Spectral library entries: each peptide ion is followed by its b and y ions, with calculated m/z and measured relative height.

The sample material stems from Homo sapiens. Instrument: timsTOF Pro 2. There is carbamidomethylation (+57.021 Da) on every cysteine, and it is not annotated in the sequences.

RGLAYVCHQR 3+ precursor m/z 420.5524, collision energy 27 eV
[
175.119:13.7 (y1+)
303.178:49.2 (y2+)
398.251:100.0 (b4+)
440.236:22.9 (y3+)
467.222:25.9 (y7++)
561.314:29.2 (b5+)
600.267:15.0 (y4+)
660.383:21.6 (b6+)
699.336:25.9 (y5+)
862.399:15.7 (y6+)
933.436:2.8 (y7+)
]

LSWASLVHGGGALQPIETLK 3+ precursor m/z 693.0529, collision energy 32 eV
[
506.806:49.4 (y9++)
603.371:43.6 (y5+)
689.367:65.7 (b14++)
700.424:100.0 (y6+)
810.459:41.3 (y16++)
828.483:99.4 (y7+)
845.978:54.1 (y17++)
941.567:53.5 (y8+)
982.534:71.5 (y19++)
1126.647:32.6 (y11+)
1136.585:30.2 (b12+)
]

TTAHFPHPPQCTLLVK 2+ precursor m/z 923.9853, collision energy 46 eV
[
411.199:58.1 (b4+)
558.267:87.7 (b5+)
792.379:100.0 (b7+)
1055.592:37.4 (y9+)
1274.573:34.8 (b11+)
1289.703:40.6 (y11+)
]

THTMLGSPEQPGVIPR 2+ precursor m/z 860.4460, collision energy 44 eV
[
239.114:92.0 (b2+)
272.172:95.3 (y2+)
471.202:100.0 (b4+)
584.286:42.0 (b5+)
641.308:79.3 (b6+)
728.340:48.7 (b7+)
766.457:22.7 (y7+)
992.552:38.0 (y9+)
1079.584:30.0 (y10+)
1082.494:62.0 (b10+)
1136.606:53.3 (y11+)
1249.690:40.7 (y12+)
1481.778:36.0 (y14+)
]

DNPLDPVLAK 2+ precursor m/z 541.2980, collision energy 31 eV
[
327.130:22.8 (b3+)
331.234:39.6 (y3+)
430.302:29.7 (y4+)
440.214:35.0 (b4+)
527.355:62.2 (y5+)
642.382:41.6 (y6+)
755.466:33.0 (y7+)
852.519:100.0 (y8+)
864.446:8.1 (b8+)
]

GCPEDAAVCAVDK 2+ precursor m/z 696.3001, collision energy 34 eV
[
218.059:67.2 (b2+)
444.155:68.9 (b4+)
592.276:96.6 (y5+)
691.344:60.5 (y6+)
762.381:96.6 (y7+)
833.419:88.2 (y8+)
948.445:76.5 (y9+)
1077.488:30.2 (y10+)
1174.541:100.0 (y11+)
]

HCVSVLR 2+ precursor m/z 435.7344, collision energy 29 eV
[
298.097:33.4 (b2+)
397.165:14.7 (b3+)
474.303:38.5 (y4+)
484.197:27.8 (b4+)
573.372:28.4 (y5+)
733.403:100.0 (y6+)
]

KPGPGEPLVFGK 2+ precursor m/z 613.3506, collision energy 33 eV
[
351.203:100.0 (y3+)
450.271:58.0 (y4+)
566.293:43.1 (b6+)
660.408:58.5 (y6+)
776.430:100.0 (b8+)
789.451:28.7 (y7+)
846.472:47.5 (y8+)
875.499:69.6 (b9+)
943.525:15.5 (y9+)
1000.546:59.7 (y10+)
1022.567:49.2 (b10+)
1079.588:50.3 (b11+)
1097.599:63.0 (y11+)
]

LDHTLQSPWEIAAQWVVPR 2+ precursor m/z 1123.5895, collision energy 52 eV
[
272.172:69.1 (y2+)
366.177:47.9 (b3+)
467.225:53.1 (b4+)
470.309:27.3 (y4+)
580.309:44.8 (b5+)
656.388:100.0 (y5+)
708.367:58.3 (b6+)
784.446:34.0 (y6+)
795.400:38.1 (b7+)
855.484:16.5 (y7+)
926.521:28.3 (y8+)
1039.605:43.3 (y9+)
1451.779:39.7 (y12+)
1538.811:57.2 (y13+)
]

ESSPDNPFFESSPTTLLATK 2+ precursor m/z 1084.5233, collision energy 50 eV
[
630.237:64.2 (b6+)
844.514:17.9 (y8+)
874.358:100.0 (b8+)
931.546:35.8 (y9+)
1018.578:43.9 (y10+)
1021.426:43.1 (b9+)
1147.620:74.0 (y11+)
1294.689:87.8 (y12+)
1538.810:39.0 (y14+)
]

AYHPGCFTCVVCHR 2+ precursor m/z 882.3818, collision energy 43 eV
[
312.178:65.4 (y2+)
372.167:69.8 (b3+)
469.219:62.9 (b4+)
472.209:61.0 (y3+)
526.241:100.0 (b5+)
686.271:49.0 (b6+)
830.376:61.0 (y6+)
1078.492:78.6 (y8+)
1295.544:52.8 (y10+)
1392.597:45.9 (y11+)
]

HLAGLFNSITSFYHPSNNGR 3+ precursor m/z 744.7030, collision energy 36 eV
[
391.189:47.4 (y7++)
420.722:39.2 (b8++)
492.293:41.6 (b5+)
547.258:32.0 (y5+)
589.771:42.6 (y10++)
640.294:42.6 (y11++)
644.311:100.0 (y6+)
740.352:26.1 (y13++)
753.404:25.8 (b7+)
781.370:40.6 (y7+)
794.899:48.8 (b14++)
840.436:14.1 (b8+)
870.908:18.6 (y15++)
944.433:26.1 (y8+)
991.479:48.5 (y18++)
1048.021:64.3 (y19++)
1054.568:28.9 (b10+)
1091.502:10.7 (y9+)
1178.534:7.2 (y10+)
1279.581:14.8 (y11+)
1451.732:23.4 (b13+)
]